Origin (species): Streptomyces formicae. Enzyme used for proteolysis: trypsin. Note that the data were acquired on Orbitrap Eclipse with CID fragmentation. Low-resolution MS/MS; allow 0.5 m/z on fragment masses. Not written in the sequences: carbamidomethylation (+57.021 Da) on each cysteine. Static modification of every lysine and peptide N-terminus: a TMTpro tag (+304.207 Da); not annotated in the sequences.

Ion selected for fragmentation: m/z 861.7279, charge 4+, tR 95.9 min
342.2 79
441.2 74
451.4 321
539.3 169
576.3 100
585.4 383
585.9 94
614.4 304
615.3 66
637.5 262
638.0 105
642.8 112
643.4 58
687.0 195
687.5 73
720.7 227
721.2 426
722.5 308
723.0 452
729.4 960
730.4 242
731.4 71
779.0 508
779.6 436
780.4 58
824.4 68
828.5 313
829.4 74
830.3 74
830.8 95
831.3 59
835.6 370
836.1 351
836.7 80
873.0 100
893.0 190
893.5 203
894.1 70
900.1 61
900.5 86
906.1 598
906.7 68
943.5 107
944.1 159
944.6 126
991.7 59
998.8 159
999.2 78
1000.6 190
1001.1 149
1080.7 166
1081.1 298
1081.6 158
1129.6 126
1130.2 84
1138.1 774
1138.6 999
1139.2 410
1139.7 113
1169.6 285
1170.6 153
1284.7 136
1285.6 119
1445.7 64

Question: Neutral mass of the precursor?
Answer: Evaluating 4 × (m/z − 1.00728) gives 3442.882 Da.

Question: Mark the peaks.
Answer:
451.4,y1
539.3,b4²⁺
585.4,y7²⁺
614.4,y2
615.3,y2 iso1
637.5,b6²⁺
642.8,y8²⁺
687.0,b7²⁺
722.5,b8²⁺
729.4,y3
730.4,y3 iso1
779.0,b9²⁺
828.5,y4
829.4,y4 iso1
830.8,y11²⁺
835.6,b10²⁺
893.5,b11²⁺
943.5,b12²⁺
944.6,y13²⁺
991.7,b13-H2O²⁺
1000.6,b13²⁺
1081.1,b14²⁺
1138.6,b15²⁺
1169.6,y7
1170.6,y7 iso1
1284.7,y8
1285.6,y8 iso1

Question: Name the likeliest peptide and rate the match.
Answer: KLNIPVVAILDTNCDPDEVDYK (confident, 99%)

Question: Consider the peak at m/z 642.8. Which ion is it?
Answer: It is y8²⁺ at m/z 642.8: the last 8 residues (DPDEVDYK), charge 2+.

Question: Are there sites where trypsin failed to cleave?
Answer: Cleavage did not occur after K1; the total is 1.

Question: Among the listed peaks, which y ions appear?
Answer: y1, y2, y3, y4, y7, y8, y11 and y13.